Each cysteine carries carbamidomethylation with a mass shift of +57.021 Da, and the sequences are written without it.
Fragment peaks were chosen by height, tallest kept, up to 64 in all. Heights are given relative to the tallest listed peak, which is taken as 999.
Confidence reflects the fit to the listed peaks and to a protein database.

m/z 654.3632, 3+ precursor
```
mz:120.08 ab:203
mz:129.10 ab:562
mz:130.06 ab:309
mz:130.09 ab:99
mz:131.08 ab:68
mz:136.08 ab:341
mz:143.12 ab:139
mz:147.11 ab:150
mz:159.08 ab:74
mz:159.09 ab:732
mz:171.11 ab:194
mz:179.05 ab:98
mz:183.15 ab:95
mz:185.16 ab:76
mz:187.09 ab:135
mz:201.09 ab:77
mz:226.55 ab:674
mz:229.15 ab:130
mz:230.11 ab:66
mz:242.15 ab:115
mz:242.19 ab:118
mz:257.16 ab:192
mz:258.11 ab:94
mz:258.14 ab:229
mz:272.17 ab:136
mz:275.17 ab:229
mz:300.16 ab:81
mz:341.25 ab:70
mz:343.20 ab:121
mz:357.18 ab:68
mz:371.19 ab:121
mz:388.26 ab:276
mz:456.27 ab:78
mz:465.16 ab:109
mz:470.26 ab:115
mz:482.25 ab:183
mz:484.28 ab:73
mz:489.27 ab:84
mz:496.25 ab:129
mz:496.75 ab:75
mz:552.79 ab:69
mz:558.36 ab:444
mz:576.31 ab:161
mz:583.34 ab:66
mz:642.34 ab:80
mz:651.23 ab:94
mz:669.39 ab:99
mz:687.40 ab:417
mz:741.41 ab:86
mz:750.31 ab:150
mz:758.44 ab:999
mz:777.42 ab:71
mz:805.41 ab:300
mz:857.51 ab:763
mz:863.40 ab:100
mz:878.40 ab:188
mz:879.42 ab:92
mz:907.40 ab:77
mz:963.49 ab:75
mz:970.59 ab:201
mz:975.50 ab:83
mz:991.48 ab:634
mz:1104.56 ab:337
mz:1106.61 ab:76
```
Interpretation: IKVDGEYWIVAEGLLQK (prob. 99%)
PTMs: none | Precursor error: +0.4 ppm | Matched intensity: 69% | Protein's organism: Fervidobacterium changbaicum | Precursor neutral mass: 1960.068 Da | Stretches of unproven order: I1-K2, G5-E6, G13-L14
Annotated peaks:
758.44: y7
857.51: y8
159.09: immonium W
991.48: b8
129.10: y1-H2O
558.36: y5
687.40: y6
136.08: immonium Y
1104.56: b9
805.41: b7
388.26: y3
258.14: y2-NH3
275.17: y2
970.59: y9
171.11: int(VA)
257.16: y2-H2O
147.11: y1
143.12: int(VA-CO)
496.25: b8++
371.19: int(AEGL)
343.20: int(KVD)
242.19: b2
242.15: int(LQ)
465.16: int(DGEY)
130.09: y1-NH3
669.39: y6-H2O
741.41: y7-NH3
300.16: int(VAE)
642.34: b6
456.27: b4
201.09: int(AE)
963.49: a8
341.25: b3
552.79: b9++

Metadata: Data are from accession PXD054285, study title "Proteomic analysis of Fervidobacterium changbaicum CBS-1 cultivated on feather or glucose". Organism(s): Fervidobacterium changbaicum. Sample conditions: strain: CBS-1; genome: CP026721. The proteins were cleaved with trypsin. Acquisition was done on Orbitrap Exploris 480.